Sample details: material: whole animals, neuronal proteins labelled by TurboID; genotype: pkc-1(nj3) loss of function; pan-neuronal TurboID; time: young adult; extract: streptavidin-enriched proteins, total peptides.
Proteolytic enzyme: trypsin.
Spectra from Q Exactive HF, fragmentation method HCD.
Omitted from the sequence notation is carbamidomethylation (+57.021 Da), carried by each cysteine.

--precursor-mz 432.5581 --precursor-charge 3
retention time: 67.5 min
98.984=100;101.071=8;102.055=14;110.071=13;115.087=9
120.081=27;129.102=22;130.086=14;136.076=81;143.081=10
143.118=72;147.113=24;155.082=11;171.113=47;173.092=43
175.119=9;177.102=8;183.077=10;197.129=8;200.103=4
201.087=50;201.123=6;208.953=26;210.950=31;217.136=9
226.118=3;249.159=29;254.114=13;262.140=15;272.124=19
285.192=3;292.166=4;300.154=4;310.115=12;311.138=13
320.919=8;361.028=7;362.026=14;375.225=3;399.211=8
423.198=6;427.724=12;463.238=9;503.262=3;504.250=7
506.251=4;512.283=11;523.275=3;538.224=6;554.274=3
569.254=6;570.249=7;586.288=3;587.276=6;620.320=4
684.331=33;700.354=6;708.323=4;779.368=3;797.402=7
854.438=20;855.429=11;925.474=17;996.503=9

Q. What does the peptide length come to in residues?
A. Its length is 13 residues.

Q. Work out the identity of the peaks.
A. [(147.113, "y1 +K"), (262.140, "y2 +D"), (375.225, "y3 +I"), (512.283, "y4 +H"), (684.331, "y6 +GD"), (399.211, "y7 2+ +L"), (854.438, "y8 +G"), (427.724, "y8 2+"), (925.474, "y9 +A"), (463.238, "y9 2+"), (996.503, "y10 +A"), (171.113, "b2 +VA"), (300.154, "b3 +E"), (129.102, "y1-H2O"), (130.086, "y1-NH3"), (554.274, "y11-H2O 2+"), (143.118, "a2"), (200.103, "int(AAG)"), (254.114, "int(AEA-H2O)"), (272.124, "int(AEA)"), (310.115, "int(GDH)"), (423.198, "int(LGDH)"), (102.055, "imm. E"), (110.071, "imm. H")]

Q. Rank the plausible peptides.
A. {"VAEAAGLGDHIDK": 0.99}